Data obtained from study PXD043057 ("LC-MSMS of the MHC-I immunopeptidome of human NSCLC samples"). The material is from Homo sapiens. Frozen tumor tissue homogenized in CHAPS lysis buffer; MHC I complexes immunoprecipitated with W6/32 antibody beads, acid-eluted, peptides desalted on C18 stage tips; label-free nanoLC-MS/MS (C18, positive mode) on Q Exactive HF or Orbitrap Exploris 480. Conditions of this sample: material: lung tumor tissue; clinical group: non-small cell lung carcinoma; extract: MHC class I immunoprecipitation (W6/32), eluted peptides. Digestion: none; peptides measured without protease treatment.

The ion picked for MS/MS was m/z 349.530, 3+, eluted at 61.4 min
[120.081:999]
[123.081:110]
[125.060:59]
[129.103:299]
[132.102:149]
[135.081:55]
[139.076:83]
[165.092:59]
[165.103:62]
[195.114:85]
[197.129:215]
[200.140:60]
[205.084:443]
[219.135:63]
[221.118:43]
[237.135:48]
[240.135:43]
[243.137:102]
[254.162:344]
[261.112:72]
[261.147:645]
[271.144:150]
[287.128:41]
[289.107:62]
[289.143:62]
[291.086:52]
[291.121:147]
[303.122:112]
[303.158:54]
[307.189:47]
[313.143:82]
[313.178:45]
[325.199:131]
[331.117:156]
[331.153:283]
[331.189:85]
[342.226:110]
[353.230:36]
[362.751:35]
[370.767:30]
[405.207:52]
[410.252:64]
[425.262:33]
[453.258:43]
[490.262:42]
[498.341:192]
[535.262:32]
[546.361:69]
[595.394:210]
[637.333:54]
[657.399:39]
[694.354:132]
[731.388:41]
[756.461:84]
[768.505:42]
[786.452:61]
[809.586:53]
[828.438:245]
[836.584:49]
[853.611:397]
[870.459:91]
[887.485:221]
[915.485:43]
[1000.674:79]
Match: RPVGFRDSL
Estimated probability: 99%
Other candidates: none in contention
Mods: none; Monoisotopic mass: 1045.5669 Da; Explained intensity: 27%; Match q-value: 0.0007; Source protein: Integrin beta-5 (ITGB5, P18084); Organism: Homo sapiens; Precursor neutral mass: 1045.568 Da
Assigned peaks:
m/z 120.081: imm F
m/z 254.162: b2
m/z 887.485: a8
m/z 132.102: y1
m/z 694.354: y6
m/z 410.252: b4
m/z 219.135: y2
m/z 637.333: y5
m/z 237.135: b2-NH3
m/z 915.485: b8
m/z 490.262: y4
m/z 353.230: b3
Probable second peptide in the scan: RPAQPPRLL/3 at m/z 349.89, with b3 325.199, b4 453.258, y4 498.341, y5 595.394